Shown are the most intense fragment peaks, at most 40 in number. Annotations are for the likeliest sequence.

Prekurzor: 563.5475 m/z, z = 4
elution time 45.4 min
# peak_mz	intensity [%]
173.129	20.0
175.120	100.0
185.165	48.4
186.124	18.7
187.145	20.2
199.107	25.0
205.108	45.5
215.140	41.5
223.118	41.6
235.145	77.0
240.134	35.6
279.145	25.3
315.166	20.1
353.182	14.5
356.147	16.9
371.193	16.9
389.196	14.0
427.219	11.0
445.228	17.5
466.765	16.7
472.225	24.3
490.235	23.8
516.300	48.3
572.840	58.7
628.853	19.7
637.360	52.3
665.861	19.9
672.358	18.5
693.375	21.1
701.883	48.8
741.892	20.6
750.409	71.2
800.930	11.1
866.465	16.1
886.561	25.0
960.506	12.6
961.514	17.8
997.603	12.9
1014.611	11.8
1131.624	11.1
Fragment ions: {"175.120": "y1 +R", "466.765": "y7^2+", "516.300": "y8^2+ +V", "572.840": "y9^2+ +I", "637.360": "y10^2+ +E", "701.883": "y11^2+ +E", "750.409": "y12^2+ +P", "800.930": "y13^2+ +T", "866.465": "y14^2+ +M", "628.853": "y10-NH3^2+", "693.375": "y11-NH3^2+", "741.892": "y12-NH3^2+", "235.145": "a2", "199.107": "int(TP)", "356.147": "int(PEE)", "490.235": "int(KEMT)"}
Possible identities: {"YVKEMTPEEIVNSRPFRR": 0.99}
Calculated monoisotopic mass: 2250.1579 Da
Error: +1.3 ppm
Bonds covered: 9 of 17
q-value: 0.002
Taxon: Plasmodium falciparum
Order taken from the database: Y1-E4, N12-R17

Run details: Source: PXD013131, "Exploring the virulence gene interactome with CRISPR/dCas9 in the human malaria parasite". Species of origin: Plasmodium falciparum 3D7. The study identifies proteins associated with var virulence gene regulatory elements in Plasmodium falciparum by targeting a tagged, catalytically inactive Cas9 to var promoters or introns, cross-linking, and immunoprecipitating chromatin for label-free proteomics. A non-targeted dCas9 strain served as background control, with replicate immunoprecipitations per strain. Recorded for this sample: strain: 3D7. Protease used: trypsin. Instrument: Q Exactive HF-X; fragmentation: HCD.